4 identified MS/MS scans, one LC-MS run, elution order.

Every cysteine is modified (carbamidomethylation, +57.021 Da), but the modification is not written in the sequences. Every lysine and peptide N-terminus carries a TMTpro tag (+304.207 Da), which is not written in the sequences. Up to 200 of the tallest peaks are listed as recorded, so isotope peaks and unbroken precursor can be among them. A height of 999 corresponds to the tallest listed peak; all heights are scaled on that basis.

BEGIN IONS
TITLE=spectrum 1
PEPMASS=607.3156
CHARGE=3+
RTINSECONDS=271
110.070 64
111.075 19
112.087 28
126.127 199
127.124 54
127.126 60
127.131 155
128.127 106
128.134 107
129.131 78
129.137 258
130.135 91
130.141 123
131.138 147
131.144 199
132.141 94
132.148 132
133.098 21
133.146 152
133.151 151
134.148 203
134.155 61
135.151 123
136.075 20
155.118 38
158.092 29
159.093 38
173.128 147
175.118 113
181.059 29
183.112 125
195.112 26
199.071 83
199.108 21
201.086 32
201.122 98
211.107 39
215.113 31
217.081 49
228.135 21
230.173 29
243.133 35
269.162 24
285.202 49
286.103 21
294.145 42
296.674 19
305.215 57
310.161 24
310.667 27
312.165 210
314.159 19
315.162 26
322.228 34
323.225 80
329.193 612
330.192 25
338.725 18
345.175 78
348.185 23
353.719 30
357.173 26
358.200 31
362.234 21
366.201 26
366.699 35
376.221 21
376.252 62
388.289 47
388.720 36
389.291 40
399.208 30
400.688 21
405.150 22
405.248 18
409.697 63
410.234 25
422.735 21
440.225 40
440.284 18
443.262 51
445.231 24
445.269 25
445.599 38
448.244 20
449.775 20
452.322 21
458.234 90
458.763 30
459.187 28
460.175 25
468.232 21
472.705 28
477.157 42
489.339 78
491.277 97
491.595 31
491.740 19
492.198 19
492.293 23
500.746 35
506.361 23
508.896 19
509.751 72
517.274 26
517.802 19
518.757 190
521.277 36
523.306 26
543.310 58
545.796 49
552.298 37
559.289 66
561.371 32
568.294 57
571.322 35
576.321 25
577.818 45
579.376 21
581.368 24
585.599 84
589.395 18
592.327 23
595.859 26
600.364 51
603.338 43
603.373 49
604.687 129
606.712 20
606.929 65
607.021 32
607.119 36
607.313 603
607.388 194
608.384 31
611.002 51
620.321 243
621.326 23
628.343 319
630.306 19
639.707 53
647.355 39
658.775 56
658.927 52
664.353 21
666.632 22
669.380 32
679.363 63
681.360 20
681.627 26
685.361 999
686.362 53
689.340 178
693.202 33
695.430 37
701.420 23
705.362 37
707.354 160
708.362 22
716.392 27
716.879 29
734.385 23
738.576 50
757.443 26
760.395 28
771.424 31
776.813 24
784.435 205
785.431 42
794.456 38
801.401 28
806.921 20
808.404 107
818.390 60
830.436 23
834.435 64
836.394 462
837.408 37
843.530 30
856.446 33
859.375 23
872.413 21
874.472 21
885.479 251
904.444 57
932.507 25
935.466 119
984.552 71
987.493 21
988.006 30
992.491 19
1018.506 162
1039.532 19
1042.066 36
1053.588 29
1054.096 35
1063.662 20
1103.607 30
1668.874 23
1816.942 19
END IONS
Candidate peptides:
- GEESEVTVGGLEPGR (99%)
Theoretical neutral mass: 1818.9284 Da
Precursor mass error: -1.9 ppm
Fragment assignments:
  112.087 Imm-R-NH3
  126.127 reporter
  127.124 reporter
  127.126 reporter
  127.131 reporter
  128.127 reporter
  128.134 reporter
  129.131 reporter
  129.137 reporter
  130.135 reporter
  130.141 reporter
  131.138 reporter
  131.144 reporter
  132.141 reporter
  132.148 reporter
  133.146 reporter
  133.151 reporter
  134.148 reporter
  134.155 reporter
  135.151 reporter
  158.092 y1-NH3
  173.128 internal VT-CO
  175.118 y1
  183.112 internal VT-H2O
  199.071 internal ES-H2O
  201.122 internal VT
  215.113 y2-NH3
  217.081 internal ES
  228.135 internal GGL
  243.133 internal LE
  305.215 intact tag
  312.165 y3-NH3
  329.193 y3
  362.234 b1
  440.225 y4-H2O
  458.234 y4
  491.277 b2
  571.322 y5
  592.327 a3
  607.313 precursor 3+
  620.321 b3
  621.326 b3 13C
  628.343 y6
  679.363 a4
  685.361 y7
  686.362 y7 13C
  689.340 b4-H2O
  707.354 b4
  708.362 b4 13C
  784.435 y8
  808.404 a5
  818.390 b5-H2O
  836.394 b5
  885.479 y9
  935.466 b6
  984.552 y10
  1018.506 b7-H2O

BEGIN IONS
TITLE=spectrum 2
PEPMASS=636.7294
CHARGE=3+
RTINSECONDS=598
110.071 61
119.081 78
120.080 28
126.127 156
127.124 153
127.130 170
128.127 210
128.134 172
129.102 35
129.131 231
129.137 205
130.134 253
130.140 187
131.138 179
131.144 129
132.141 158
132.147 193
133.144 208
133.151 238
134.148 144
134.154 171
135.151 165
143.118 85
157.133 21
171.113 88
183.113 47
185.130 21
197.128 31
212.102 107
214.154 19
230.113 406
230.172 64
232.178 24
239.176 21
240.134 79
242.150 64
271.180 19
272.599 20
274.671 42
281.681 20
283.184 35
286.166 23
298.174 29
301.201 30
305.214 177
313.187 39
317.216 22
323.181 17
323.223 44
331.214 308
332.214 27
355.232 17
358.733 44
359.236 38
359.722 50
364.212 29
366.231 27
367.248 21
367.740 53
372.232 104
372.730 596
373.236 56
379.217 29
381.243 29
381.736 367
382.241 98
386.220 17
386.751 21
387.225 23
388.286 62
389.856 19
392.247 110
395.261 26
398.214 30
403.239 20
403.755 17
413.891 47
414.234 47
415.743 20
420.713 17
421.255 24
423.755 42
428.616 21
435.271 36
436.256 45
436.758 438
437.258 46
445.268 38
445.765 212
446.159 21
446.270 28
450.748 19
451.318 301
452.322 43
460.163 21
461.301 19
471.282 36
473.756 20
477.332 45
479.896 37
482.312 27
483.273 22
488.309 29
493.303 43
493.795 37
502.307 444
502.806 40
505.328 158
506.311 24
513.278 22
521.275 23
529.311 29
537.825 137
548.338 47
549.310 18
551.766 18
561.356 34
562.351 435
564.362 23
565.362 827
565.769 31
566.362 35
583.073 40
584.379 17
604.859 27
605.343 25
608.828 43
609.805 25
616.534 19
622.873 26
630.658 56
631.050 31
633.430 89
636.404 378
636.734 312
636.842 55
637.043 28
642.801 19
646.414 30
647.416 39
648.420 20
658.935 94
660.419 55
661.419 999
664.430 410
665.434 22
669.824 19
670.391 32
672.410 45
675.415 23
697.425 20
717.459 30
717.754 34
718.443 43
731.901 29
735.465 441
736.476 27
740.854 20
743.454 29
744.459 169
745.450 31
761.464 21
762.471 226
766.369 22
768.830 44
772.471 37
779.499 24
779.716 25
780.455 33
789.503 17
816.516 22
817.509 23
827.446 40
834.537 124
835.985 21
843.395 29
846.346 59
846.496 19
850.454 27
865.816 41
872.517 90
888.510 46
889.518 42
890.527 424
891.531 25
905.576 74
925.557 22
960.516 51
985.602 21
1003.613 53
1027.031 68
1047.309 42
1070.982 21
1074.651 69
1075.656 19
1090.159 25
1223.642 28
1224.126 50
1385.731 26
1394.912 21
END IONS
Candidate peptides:
- SLGVTQLAVAVNK (99%)
Theoretical neutral mass: 1907.1701 Da
Precursor mass error: -1.9 ppm
Fragment assignments:
  126.127 reporter
  127.124 reporter
  127.130 reporter
  128.127 reporter
  128.134 reporter
  129.131 reporter
  129.137 reporter
  130.134 reporter
  130.140 reporter
  131.138 reporter
  131.144 reporter
  132.141 reporter
  132.147 reporter
  133.144 reporter
  133.151 reporter
  134.148 reporter
  134.154 reporter
  135.151 reporter
  143.118 internal LG-CO
  157.133 internal LA-CO
  171.113 internal LG
  185.130 internal LA
  212.102 internal TQ-H2O
  214.154 internal QL-CO
  230.113 internal TQ
  242.150 internal QL
  274.671 y2-NH3 2+
  283.184 y2 2+
  305.214 intact tag
  313.187 internal QLA
  355.232 internal LAVA
  359.722 y4-NH3 2+
  392.247 b1
  414.234 internal TQLA
  451.318 y1
  452.322 y1 13C
  477.332 a2
  505.328 b2
  548.338 y2-NH3
  562.351 b3
  565.362 y2
  566.362 y2 13C
  631.050 precursor-NH3 3+
  636.734 precursor 3+
  661.419 b4
  664.430 y3
  665.434 y3 13C
  717.459 y4-H2O
  718.443 y4-NH3
  735.465 y4
  744.459 b5-H2O
  762.471 b5
  817.509 y5-NH3
  834.537 y5
  872.517 b6-H2O
  890.527 b6
  891.531 b6 13C
  905.576 y6
  985.602 b7-H2O
  1003.613 b7
  1074.651 b8
  1075.656 b8 13C

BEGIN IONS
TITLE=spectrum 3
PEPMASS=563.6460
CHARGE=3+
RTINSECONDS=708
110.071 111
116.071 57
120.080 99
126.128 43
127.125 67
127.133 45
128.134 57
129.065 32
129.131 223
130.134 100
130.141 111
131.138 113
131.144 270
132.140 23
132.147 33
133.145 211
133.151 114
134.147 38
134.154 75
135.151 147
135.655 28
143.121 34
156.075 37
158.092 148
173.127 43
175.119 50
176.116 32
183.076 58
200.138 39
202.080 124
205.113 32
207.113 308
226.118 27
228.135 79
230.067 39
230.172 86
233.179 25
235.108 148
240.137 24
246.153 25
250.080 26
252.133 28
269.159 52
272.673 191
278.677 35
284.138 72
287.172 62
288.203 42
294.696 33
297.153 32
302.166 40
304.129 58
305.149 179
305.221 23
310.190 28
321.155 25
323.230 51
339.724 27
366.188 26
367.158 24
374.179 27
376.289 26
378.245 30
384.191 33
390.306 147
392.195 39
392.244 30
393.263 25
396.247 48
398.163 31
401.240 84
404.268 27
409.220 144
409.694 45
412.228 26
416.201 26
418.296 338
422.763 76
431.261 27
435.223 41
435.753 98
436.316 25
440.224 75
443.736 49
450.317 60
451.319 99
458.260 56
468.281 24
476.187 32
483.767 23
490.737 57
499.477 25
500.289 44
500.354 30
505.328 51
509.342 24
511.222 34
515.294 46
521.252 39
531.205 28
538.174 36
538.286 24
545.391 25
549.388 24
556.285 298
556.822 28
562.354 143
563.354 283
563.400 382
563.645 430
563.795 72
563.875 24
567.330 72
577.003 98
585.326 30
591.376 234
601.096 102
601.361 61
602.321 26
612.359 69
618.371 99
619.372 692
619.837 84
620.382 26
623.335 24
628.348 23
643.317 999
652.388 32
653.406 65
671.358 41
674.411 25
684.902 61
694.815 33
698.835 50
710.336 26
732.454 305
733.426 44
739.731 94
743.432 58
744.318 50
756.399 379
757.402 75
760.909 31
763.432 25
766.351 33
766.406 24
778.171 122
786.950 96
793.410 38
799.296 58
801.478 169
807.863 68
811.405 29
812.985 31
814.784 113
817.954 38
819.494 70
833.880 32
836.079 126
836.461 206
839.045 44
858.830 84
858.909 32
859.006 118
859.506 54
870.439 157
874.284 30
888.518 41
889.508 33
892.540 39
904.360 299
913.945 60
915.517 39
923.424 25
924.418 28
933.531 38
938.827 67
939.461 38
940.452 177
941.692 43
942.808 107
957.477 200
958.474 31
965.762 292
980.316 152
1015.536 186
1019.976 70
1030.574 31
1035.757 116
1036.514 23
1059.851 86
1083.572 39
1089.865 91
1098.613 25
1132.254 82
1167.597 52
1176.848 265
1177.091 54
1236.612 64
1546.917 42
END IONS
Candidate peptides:
- ISGGLSNLSFSFR (99%)
Theoretical neutral mass: 1687.9218 Da
Precursor mass error: -3.3 ppm
Fragment assignments:
  120.080 Imm-F
  126.128 reporter
  127.125 reporter
  127.133 reporter
  128.134 reporter
  129.131 reporter
  130.134 reporter
  130.141 reporter
  131.138 reporter
  131.144 reporter
  132.140 reporter
  132.147 reporter
  133.145 reporter
  133.151 reporter
  134.147 reporter
  134.154 reporter
  135.151 reporter
  158.092 y1-NH3
  175.119 y1
  202.080 internal SGG
  205.113 y3 2+
  228.135 internal GGL
  390.306 a1
  392.195 y3-NH3
  409.220 y3
  418.296 b1
  435.223 internal LSFS
  505.328 b2
  556.285 y4
  563.645 precursor 3+
  591.376 a4
  601.361 b4-H2O
  619.372 b4
  643.317 y5
  732.454 b5
  756.399 y6
  757.402 y6 13C
  801.478 b6-H2O
  819.494 b6
  870.439 y7
  915.517 b7-H2O
  933.531 b7
  939.461 y8-H2O
  940.452 y8-NH3
  957.477 y8
  958.474 y8 13C

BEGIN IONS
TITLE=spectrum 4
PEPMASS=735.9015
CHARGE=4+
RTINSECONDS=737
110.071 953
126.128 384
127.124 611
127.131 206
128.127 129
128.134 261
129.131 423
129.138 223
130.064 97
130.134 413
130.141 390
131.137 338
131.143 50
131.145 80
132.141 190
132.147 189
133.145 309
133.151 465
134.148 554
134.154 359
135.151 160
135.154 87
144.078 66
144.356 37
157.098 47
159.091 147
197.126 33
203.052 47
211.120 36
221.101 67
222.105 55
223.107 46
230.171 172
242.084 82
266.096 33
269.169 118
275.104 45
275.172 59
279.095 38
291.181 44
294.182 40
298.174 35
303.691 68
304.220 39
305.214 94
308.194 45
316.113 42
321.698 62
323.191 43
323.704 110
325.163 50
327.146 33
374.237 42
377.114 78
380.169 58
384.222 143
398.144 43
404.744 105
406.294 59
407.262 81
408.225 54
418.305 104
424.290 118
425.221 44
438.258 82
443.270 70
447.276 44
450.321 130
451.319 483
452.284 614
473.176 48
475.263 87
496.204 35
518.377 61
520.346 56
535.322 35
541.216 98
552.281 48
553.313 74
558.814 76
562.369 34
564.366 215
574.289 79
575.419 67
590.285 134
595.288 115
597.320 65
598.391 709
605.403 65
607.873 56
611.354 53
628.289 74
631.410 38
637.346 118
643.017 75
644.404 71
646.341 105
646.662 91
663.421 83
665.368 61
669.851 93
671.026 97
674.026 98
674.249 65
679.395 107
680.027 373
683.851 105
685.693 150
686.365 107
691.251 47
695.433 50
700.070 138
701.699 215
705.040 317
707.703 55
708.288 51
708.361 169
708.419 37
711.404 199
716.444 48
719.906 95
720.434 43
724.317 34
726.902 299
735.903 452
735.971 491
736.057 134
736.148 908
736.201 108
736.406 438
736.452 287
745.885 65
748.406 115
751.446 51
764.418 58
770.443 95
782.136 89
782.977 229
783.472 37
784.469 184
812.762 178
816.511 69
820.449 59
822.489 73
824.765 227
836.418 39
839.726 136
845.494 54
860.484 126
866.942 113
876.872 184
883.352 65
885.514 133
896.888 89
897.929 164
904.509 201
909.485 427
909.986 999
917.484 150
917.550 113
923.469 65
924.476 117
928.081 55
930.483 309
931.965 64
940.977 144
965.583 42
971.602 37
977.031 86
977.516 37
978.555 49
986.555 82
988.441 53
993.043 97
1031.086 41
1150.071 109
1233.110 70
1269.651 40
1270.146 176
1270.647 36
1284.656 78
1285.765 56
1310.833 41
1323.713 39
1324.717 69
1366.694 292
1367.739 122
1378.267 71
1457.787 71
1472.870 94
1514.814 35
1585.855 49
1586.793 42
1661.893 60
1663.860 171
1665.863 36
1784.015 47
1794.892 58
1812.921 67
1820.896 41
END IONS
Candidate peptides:
- FPPVLLRPGEEYDHTTWFK (99%)
Theoretical neutral mass: 2939.5831 Da
Precursor mass error: -2.1 ppm
Fragment assignments:
  110.071 Imm-H
  126.128 reporter
  127.124 reporter
  127.131 reporter
  128.127 reporter
  128.134 reporter
  129.131 reporter
  129.138 reporter
  130.134 reporter
  130.141 reporter
  131.137 reporter
  131.143 reporter
  131.145 reporter
  132.141 reporter
  132.147 reporter
  133.145 reporter
  133.151 reporter
  134.148 reporter
  134.154 reporter
  135.151 reporter
  135.154 reporter
  159.091 Imm-W
  291.181 y2-NH3 2+
  294.182 internal PPV
  305.214 intact tag
  316.113 internal GEE
  384.222 y3-NH3 2+
  407.262 internal PPVL
  424.290 a1
  451.319 y1
  452.284 b1
  520.346 internal PPVLL
  553.313 y6-H2O 2+
  564.366 b7 2+
  598.391 y2
  691.251 internal PGEEYD
  735.903 precursor 4+
  736.148 precursor 4+ 13C
  770.443 b11 2+
  784.469 y3
  885.514 y4
  909.485 b13 2+
  986.555 y5

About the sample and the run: Sample source (organism): Homo sapiens. Sample details: run type: fraction series; material: spinal cord tissue; extract: high-pH reversed-phase peptide fraction; fraction: 28. Cleaved with trypsin. Instrument used: Orbitrap Astral. Fragmentation used: HCD.